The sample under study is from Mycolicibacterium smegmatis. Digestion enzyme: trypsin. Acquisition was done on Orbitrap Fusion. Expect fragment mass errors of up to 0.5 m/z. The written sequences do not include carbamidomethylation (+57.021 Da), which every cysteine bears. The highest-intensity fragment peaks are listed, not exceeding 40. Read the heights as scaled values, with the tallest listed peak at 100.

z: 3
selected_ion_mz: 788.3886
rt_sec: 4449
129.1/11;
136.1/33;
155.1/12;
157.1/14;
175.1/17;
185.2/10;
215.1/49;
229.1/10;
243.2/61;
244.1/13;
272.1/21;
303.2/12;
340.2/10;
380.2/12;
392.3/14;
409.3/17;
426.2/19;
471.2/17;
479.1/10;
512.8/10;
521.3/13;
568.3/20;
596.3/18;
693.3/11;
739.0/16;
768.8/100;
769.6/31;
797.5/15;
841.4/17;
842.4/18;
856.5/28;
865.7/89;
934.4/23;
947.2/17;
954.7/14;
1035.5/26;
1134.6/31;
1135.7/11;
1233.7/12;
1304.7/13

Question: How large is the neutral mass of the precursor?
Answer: Taking the proton mass 1.00728 off the m/z and then multiplying by 3 gives 2362.144 Da.

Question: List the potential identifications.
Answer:
1. LEIDYPGVGDAVVTHTTADAYR, 0.99

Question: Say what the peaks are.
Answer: 136.1 -> imm. Y; 157.1 -> y1-H2O; 175.1 -> y1; 215.1 -> a2; 243.2 -> b2; 392.3 -> y3-NH3; 409.3 -> y3; 471.2 -> b4; 739.0 -> y14++; 797.5 -> y7; 856.5 -> y17-H2O++; 865.7 -> y17++; 934.4 -> y8; 947.2 -> y18++; 1035.5 -> y9; 1134.6 -> y10; 1135.7 -> y10 iso1; 1233.7 -> y11; 1304.7 -> y12

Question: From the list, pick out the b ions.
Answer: b2 and b4.

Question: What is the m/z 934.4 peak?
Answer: The peak at m/z 934.4 is assigned to y8, which represents the last 8 residues (HTTADAYR), charge 1+.

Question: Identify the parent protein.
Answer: 1,4-alpha-glucan branching enzyme GlgB (glgB, A0R1Y4), residues 89 to 110.

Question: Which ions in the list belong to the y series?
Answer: y1, y3, y7, y8, y9, y10, y11, y12, y14, y17 and y18.